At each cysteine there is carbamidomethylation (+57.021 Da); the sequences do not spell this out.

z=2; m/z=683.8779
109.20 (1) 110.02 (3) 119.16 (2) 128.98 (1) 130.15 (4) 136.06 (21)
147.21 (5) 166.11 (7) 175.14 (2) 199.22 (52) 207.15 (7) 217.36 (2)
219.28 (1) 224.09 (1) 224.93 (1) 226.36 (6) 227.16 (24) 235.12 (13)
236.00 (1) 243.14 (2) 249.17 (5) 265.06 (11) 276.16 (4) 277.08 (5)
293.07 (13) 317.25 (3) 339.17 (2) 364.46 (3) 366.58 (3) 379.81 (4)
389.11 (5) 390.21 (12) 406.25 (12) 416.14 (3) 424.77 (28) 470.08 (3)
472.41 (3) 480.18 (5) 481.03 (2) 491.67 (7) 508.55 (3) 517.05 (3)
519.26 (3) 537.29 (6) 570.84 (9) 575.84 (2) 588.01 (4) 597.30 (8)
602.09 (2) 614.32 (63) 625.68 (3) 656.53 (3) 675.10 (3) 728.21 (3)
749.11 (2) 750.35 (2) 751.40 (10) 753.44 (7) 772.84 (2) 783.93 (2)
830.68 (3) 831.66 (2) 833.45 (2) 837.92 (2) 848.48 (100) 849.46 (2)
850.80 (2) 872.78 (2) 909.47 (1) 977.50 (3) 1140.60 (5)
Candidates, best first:
1. IIYEPHPQLTR: 99%
PTMs: none
Elemental formula: C63H99N17O17
Precursor mass error: +0.6 ppm
Precursor neutral mass: 1365.741 Da
Residues whose order the peaks leave open: P7-Q8
Ions assigned:
110.02 → imm H
136.06 → imm Y
175.14 → y1
199.22 → a2
227.16 → b2
276.16 → y2
389.11 → y3
390.21 → b3
424.77 → y7++
519.26 → b4
570.84 → y9++
597.30 → y5-NH3
614.32 → y5
751.40 → y6
753.44 → b6
848.48 → y7
849.46 → y7 iso1
977.50 → y8
1140.60 → y9

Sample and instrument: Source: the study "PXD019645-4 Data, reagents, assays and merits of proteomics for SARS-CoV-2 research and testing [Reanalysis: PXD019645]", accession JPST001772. Digestion enzyme: trypsin. Data were collected on Orbitrap Fusion Lumos. Fragment tolerance: 0.5 m/z.